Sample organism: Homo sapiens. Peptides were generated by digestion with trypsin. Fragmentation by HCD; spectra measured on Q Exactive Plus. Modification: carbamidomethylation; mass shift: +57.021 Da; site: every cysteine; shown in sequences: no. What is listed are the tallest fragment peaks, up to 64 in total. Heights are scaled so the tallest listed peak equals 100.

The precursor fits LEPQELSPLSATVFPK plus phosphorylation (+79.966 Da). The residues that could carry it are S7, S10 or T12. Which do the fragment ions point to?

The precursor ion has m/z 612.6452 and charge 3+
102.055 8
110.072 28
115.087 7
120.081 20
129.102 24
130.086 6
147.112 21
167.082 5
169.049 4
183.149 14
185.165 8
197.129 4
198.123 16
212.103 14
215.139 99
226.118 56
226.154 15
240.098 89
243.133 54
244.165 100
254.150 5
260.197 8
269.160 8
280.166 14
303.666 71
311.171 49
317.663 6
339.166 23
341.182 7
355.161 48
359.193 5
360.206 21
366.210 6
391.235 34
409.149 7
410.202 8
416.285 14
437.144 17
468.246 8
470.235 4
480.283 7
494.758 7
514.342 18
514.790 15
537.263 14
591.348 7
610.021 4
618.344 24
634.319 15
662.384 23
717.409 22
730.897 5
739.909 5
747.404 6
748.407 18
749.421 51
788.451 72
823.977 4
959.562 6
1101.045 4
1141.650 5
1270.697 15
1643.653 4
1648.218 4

Judged by y9++ at 480.283, y7 at 749.421 and y9 at 959.562, the fit is to S7 and not to S10. The fragment evidence, y5 at 591.348, y6 at 662.384 and y7 at 749.421, agrees with S7 but not with T12. It is on S7, making the peptide LEPQELS[+79.9663]PLSATVFPK.

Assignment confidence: 99%
Assignments:
102.055 → imm E
120.081 → imm F
129.102 → y1-H2O
130.086 → y1-NH3
147.112 → y1
215.139 → a2
226.154 → y2-H2O
243.133 → b2
244.165 → y2
355.161 → int EPQ
359.193 → int SATV
366.210 → y7-H2O++
391.235 → y3
468.246 → b4
480.283 → y9++
514.790 → y10-H3PO4++
591.348 → y5
662.384 → y6
748.407 → y14-H3PO4++
749.421 → y7
959.562 → y9
1141.650 → y11-H3PO4
1270.697 → y12-H3PO4